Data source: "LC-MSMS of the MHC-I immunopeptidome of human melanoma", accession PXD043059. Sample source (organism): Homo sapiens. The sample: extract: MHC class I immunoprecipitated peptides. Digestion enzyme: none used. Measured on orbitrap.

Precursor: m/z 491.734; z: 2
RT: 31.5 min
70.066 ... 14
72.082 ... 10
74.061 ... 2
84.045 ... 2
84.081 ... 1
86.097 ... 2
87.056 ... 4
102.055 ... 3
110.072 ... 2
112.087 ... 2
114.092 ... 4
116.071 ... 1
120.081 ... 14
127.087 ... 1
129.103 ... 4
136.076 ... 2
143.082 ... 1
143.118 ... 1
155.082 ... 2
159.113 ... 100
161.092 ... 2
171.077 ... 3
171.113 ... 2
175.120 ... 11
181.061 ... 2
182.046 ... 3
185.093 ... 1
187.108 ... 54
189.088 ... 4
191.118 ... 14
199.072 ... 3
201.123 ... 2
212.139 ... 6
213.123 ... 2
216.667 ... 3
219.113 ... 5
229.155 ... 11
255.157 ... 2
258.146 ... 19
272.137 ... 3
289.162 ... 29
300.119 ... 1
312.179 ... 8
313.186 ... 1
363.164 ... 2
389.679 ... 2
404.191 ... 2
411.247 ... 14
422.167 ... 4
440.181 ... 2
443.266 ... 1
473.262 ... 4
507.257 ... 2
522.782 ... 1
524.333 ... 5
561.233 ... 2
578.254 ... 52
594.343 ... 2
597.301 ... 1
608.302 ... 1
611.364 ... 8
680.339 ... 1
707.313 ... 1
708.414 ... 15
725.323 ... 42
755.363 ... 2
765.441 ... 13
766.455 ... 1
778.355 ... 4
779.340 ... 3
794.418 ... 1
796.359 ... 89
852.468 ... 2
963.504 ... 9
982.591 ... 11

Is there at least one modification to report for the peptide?
No, none.

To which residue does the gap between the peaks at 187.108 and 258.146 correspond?
The gap equals 71.038 and corresponds to alanine (A), which has a residue mass of 71.037.

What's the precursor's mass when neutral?
Evaluating 2 × (m/z − 1.00728) gives 981.453 Da.

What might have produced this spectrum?
SVAFSSDNR
Match confidence: 0.99

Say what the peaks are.
72.082: imm V, 87.056: imm N, 112.087: imm R-NH3, 120.081: imm F, 143.118: VA-CO internal, 159.113: a2+, 171.113: VA internal, 175.120: y1+, 187.108: b2+, 191.118: AF-CO internal, 219.113: AF internal, 258.146: b3+, 272.137: y2-NH3+, 289.162: y2+, 363.164: y6++, 389.679: y7-H2O++, 404.191: y3+, 561.233: y5-NH3+, 578.254: y5+, 707.313: y6-H2O+, 725.323: y6+, 778.355: y7-H2O+, 779.340: y7-NH3+, 796.359: y7+
Further peaks fit a co-eluting peptide: ESGPSIVHR (2+), giving 312.179: y2+, 411.247: y3+, 524.333: y4+, 611.364: y5+, 708.414: y6+, 765.441: y7+, 852.468: y8+